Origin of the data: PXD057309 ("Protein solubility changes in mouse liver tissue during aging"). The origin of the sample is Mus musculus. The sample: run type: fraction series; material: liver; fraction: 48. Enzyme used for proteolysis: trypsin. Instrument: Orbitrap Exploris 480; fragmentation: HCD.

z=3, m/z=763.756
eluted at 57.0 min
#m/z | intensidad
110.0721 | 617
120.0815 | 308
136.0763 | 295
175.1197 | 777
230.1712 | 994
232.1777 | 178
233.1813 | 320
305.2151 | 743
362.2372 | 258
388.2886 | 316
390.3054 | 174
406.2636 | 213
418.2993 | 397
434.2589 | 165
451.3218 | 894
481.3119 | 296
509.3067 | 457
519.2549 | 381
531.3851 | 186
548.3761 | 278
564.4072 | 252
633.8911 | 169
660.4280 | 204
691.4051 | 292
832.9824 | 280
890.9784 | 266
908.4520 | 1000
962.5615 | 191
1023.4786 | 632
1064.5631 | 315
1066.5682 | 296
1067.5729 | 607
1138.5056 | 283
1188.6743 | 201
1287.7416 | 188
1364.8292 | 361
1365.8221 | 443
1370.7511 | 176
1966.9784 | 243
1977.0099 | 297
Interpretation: (tmtpro)-GFPIK(tmtpro)DDFLEQSER
Estimated confidence: 0.99
Alternative assignments: -
Mods: a TMTpro tag on the N-terminus and a TMTpro tag on K5 | Formula: C91[13C]14H163N21[15N]4O31 | Share of listed intensity explained: 39% | Order not shown by the fragments: P3-K5, F8-E10, Q11-E13
Assignments:
* 175.1197 = y1
* 519.2549 = y4
* 908.4520 = y7
* 1023.4786 = y8
* 1138.5056 = y9
* 890.9784 = y12++
* 362.2372 = b1
* 509.3067 = b2
* 633.8911 = b6++
* 691.4051 = b7++
* 481.3119 = a2
* 120.0815 = imm F
* 305.2151 = whole tag